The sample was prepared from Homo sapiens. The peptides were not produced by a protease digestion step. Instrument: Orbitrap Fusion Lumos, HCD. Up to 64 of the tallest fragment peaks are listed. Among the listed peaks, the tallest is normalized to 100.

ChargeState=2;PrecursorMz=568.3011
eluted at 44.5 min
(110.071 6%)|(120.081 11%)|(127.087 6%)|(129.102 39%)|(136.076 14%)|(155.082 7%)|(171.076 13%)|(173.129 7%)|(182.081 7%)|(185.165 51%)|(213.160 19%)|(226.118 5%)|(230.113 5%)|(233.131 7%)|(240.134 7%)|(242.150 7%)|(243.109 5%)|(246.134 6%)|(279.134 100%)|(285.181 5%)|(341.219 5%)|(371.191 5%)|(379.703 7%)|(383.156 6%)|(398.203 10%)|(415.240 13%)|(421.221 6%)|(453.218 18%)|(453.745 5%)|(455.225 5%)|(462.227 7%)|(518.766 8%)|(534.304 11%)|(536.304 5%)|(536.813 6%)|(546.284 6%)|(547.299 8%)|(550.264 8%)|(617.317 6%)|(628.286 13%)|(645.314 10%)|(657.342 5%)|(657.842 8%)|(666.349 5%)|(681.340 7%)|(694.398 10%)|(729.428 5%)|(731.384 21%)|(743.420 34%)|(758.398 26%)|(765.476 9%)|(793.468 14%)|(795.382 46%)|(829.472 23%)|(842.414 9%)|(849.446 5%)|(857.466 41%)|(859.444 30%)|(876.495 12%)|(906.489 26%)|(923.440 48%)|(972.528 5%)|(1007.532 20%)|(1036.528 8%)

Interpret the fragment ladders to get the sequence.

Precursor m/z 568.3011, charge 2+, neutral mass 1134.588 Da.

In the y series, reading runs from the C-terminus and begins at water plus a proton (19.018):
y1 182.081: +163.063 = Y
y2 279.134: +97.053 = P
y4 534.304: +255.170 = a gap that fits R + V (order open)
y5 681.340: +147.036 = M(+15.99)
y6 795.382: +114.042 = N
y7 923.440: +128.058 = Q
y8 1036.528: +113.088 = L/I
From the end of the y ladder to the whole peptide (MH+): 99.07 = V

The b series goes from the N-terminus, and its starting value is a proton (1.007):
b2 213.160: +212.153 = a gap that fits L/I + V (order open)
b3 341.219: +128.059 = Q
b? 758.398: +417.179 = an unassigned stretch
b? 857.466: +99.068 = V
From the end of the b ladder to the whole peptide (MH+, less water): 260.12 = a gap that fits L/I + M(+15.99), or P + Y (order open)

From b 758.398, y 534.304 and the neutral mass: 156.10 = R

Answer: the peptide is VLQNM(ox)RVPY, with calculated mass 1134.586 Da. The ladders do not distinguish L from I.

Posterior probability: 99%
Peak assignments:
* 136.08 = imm(Y)
* 182.08 = y1
* 185.17 = a2
* 213.16 = b2
* 242.15 = internal LQ
* 243.11 = internal QN
* 279.13 = y2
* 341.22 = b3
* 371.19 = b6-17(2+)
* 379.70 = b6(2+)
* 462.23 = y7(2+)
* 518.77 = y8(2+)
* 534.30 = y4
* 536.30 = prec-64(2+)
* 681.34 = y5
* 694.40 = b6-64
* 731.38 = y6-64
* 758.40 = b6
* 793.47 = b7-64
* 795.38 = y6
* 829.47 = a7
* 857.47 = b7
* 859.44 = y7-64
* 923.44 = y7
* 972.53 = y8-64
* 1036.53 = y8